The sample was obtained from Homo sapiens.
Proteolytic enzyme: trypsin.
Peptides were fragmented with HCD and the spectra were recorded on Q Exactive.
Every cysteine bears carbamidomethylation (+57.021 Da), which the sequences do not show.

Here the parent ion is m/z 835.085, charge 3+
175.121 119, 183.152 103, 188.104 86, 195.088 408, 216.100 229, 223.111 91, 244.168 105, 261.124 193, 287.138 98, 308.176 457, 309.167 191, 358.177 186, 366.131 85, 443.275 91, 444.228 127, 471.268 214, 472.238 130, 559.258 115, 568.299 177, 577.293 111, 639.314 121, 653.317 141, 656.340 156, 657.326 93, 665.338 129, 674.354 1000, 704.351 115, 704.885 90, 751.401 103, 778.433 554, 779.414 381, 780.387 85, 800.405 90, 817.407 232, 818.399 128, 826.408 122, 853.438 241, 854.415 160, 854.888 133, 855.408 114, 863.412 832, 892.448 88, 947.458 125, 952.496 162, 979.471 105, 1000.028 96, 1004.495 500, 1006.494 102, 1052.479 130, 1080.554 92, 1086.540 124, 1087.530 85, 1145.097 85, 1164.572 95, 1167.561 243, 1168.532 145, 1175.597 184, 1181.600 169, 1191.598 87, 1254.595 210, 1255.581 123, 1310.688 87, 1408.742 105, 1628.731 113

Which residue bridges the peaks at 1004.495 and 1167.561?
Spacing 163.066 -> tyrosine (Y), residue mass 163.063.

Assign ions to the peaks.
y6 at 577.293 | y7 at 674.354 | y9 at 947.458 | y10 at 1004.495 | y11 at 1167.561 | y12 at 1254.595 | y15 at 1628.731 | y16 2+ at 863.412 | b2 at 195.088 | b3 at 308.176 | b5 at 568.299 | b6 at 665.338 | b7 at 778.433 | y7-H2O at 656.340 | y7-NH3 at 657.326 | y16-H2O 2+ at 854.415 | y16-NH3 2+ at 854.888 | b15-H2O 2+ at 826.408 | int(PY) at 261.124 | int(PYP) at 358.177 | int(IPYP) at 471.268 | int(PPNYS) at 559.258

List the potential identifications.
{"GHIPYPLPPNYSYGLCPGNGTTK": "very high, 99%"}

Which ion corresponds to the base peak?
m/z 674.354 = y7; the last 7 residues (PGNGTTK), charge 1+.

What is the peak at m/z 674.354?
The identity of the m/z 674.354 peak is y7: the last 7 residues (PGNGTTK), charge 1+.